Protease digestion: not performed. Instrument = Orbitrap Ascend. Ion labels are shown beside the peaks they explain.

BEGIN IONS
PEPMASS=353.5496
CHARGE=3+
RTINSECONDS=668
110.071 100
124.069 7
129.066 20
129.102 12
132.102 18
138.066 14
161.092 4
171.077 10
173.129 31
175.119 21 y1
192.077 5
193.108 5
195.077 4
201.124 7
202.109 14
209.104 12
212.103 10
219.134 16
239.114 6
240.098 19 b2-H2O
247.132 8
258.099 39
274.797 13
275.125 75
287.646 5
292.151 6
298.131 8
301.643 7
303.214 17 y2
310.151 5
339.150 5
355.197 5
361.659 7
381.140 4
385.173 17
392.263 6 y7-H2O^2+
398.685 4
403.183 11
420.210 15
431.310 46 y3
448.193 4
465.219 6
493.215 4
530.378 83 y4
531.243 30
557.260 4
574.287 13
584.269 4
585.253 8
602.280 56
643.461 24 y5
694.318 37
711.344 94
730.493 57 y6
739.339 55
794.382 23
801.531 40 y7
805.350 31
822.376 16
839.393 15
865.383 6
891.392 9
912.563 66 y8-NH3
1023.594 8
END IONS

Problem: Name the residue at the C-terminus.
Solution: R, arginine.

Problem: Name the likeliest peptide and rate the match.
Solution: EQASIVKKR
ID confidence: secure
Another precursor seems to contribute: HHQQAHTSL (3+), giving y1 132.102, y2 219.134, b2 275.125, b3 403.183, b4 531.243, b5 602.280, b6 739.339